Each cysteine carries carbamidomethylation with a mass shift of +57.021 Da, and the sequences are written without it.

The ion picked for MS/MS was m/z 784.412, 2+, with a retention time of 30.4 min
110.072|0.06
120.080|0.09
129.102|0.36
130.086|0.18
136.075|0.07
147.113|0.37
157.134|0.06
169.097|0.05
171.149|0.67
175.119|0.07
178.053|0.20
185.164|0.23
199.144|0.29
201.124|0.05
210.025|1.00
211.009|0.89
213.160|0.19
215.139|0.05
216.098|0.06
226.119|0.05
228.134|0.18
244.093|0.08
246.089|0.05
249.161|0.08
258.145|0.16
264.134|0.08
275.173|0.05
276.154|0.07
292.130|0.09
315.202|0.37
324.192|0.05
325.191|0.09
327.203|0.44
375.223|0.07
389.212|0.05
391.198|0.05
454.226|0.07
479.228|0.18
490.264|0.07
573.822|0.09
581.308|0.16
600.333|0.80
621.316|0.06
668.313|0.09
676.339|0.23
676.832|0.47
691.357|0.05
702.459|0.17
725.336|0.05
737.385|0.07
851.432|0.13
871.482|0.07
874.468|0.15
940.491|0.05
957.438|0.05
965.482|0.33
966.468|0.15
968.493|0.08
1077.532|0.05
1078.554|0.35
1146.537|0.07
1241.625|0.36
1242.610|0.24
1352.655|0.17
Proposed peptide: VVQYLNNHPQVEK, probability 0.99
Chemical formula: C70H110N20O21
Theoretical neutral mass: 1566.8154 Da
Explained intensity: 54%
Bonds covered: 10 of 12
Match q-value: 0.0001
Observed mass: 1566.809 Da
Order not fixed by the main ion series: P9-Q10
Fragment annotation:
| m/z | ion |
|---|---|
| 110.07 | imm H |
| 129.10 | y1-H2O |
| 130.09 | y1-NH3 |
| 136.08 | imm Y |
| 147.11 | y1 |
| 171.15 | a2 |
| 199.14 | b2 |
| 226.12 | internal PQ |
| 228.13 | internal VQ |
| 258.15 | y2-H2O |
| 264.13 | internal QY-CO |
| 276.15 | y2 |
| 292.13 | internal QY |
| 327.20 | b3 |
| 375.22 | y3 |
| 391.20 | internal VQY |
| 454.23 | internal PQVE |
| 490.26 | b4 |
| 600.33 | y5 |
| 621.32 | y10^2+ |
| 676.34 | y11-H2O^2+ |
| 676.83 | y11-NH3^2+ |
| 737.39 | y6 |
| 851.43 | y7 |
| 965.48 | y8 |
| 968.49 | b8 |
| 1078.55 | y9 |
| 1241.63 | y10 |
| 1352.66 | y11-NH3 |

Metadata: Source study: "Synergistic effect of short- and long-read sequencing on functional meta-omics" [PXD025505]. Conditions of this sample: organism: human gut metagenome; material: feces; clinical group: healthy; extract: protein fraction from sequential DNA/RNA/protein extraction, in-gel tryptic digest. The peptides come from proteins digested with trypsin. The instrument in this experiment was Q Exactive HF.